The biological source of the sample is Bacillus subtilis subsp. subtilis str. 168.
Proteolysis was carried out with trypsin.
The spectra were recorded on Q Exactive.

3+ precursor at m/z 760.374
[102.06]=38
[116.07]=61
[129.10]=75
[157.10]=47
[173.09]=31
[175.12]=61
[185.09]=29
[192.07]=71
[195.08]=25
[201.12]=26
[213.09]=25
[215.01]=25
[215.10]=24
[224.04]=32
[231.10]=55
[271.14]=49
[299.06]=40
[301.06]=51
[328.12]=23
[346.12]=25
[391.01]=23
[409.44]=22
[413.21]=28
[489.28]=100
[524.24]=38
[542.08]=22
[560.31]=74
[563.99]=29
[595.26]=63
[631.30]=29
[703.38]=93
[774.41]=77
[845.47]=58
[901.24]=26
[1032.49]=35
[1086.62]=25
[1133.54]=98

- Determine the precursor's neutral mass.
  Subtract 1.00728 from the m/z and multiply the result by 3: 2278.100 Da.

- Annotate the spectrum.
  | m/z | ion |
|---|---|
| 102.06 | a1+ |
| 175.12 | y1+ |
| 201.12 | int(VT) |
| 213.09 | b2-H2O+ |
| 215.10 | int(AE[+14.0157]) |
| 231.10 | b2+ |
| 328.12 | b3-H2O+ |
| 346.12 | b3+ |
| 489.28 | y4+ |
| 560.31 | y5+ |
| 631.30 | b6+ |
| 703.38 | y6+ |
| 774.41 | y7+ |
| 1032.49 | y9+ |
| 1133.54 | y10+ |

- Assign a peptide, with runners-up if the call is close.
  1. ETDITALMTAVTEEAE[+14.0157]ASLNR 90%

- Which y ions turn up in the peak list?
  y1, y4, y5, y6, y7, y9 and y10.

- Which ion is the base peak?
  The signal at m/z 489.28 is annotated y4+: the last 4 residues (SLNR), charge 1+.

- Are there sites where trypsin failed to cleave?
  The peptide contains none.

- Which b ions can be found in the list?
  b2, b3 and b6.